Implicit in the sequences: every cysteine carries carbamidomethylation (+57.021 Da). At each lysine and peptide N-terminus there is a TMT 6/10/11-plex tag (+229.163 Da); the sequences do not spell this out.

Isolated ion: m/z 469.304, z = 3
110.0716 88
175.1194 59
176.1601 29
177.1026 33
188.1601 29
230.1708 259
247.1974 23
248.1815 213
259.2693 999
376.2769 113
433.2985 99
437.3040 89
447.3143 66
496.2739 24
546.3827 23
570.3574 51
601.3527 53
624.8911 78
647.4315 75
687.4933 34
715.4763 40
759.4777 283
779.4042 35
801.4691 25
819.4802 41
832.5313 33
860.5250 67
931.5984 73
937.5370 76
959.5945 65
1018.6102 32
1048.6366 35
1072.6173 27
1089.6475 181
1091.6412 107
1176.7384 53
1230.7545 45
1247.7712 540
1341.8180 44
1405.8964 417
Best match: KGDTVAK (secure)
PTMs: only the fixed ones
Formula: C54[13C]12H115N12[15N]3O17
Monoisotopic mass: 1404.8909 Da
Share of listed intensity explained: 33%
Cleavages seen: 5 of 6
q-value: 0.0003
Protein match: Putative efflux system component YhbJ (yhbJ, O31593)
Species: Bacillus subtilis
Observed mass: 1404.890 Da
Residues whose order the peaks leave open: G2-D3
Fragment assignments:
230.1708 tag ion
376.2769 y1
447.3143 y2
546.3827 y3
647.4315 y4
759.4777 b3
801.4691 y6-H2O
819.4802 y6
832.5313 a4
860.5250 b4
931.5984 a5
959.5945 b5
1405.8964 precursor

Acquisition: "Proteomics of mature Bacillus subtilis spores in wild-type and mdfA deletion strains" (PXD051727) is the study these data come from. Sample: Bacillus subtilis PY79. Experimental condition: strain: PY79; material: mature spores; extract: high pH reversed-phase peptide fraction; fraction: 5. Digestion enzyme: trypsin. Instrument used: Orbitrap Fusion.